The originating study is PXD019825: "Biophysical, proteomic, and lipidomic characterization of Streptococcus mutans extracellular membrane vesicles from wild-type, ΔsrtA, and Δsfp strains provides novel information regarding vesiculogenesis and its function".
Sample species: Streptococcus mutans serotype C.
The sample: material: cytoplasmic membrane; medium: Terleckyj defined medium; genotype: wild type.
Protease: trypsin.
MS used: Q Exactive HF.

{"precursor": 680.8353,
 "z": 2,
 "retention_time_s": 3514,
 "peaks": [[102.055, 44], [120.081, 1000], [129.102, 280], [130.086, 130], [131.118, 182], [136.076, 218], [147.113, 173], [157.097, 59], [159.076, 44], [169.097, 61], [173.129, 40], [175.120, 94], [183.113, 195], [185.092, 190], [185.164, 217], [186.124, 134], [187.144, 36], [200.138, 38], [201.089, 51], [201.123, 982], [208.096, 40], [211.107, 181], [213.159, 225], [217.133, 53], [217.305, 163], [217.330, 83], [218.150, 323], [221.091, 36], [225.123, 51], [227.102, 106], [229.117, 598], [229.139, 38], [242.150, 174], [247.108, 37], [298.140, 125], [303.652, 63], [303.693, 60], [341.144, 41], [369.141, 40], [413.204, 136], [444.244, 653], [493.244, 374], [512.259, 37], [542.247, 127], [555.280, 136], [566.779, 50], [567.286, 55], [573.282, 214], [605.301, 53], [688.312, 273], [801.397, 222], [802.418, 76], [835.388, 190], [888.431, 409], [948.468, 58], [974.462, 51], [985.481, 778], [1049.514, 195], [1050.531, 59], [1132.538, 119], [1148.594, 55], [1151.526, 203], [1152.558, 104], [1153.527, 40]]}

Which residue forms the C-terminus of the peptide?
It is lysine (K).

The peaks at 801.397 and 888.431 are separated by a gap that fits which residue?
Subtraction gives 87.034, which matches the residue mass of serine (S) (87.032).

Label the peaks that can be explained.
{"y1 +K": 147.113, "y2 +A": 218.150, "y4 +PE": 444.244, "y5 +E": 573.282, "y6 +D": 688.312, "y7 +I": 801.397, "y8 +S": 888.431, "y9 +P": 985.481, "y9++": 493.244, "y10 +F": 1132.538, "y10++": 566.779, "b2 +EV": 229.117, "y1-H2O": 129.102, "y1-NH3": 130.086, "y2-H2O": 200.138, "y5-H2O": 555.280, "b2-H2O": 211.107, "a1": 102.055, "a2": 201.123, "int PS-CO": 157.097, "int PS": 185.092, "int EP": 227.102, "int PEA": 298.140, "int PSID": 413.204, "int PSIDE": 542.247, "imm. F": 120.081}

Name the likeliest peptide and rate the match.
{"EVFPSIDEPEAK": "99%"}

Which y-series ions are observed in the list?
y1, y2, y4, y5, y6, y7, y8, y9 and y10.

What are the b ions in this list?
b2.

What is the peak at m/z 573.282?
The ion observed at m/z 573.282 is y5. It represents the last 5 residues (EPEAK), charge 1+.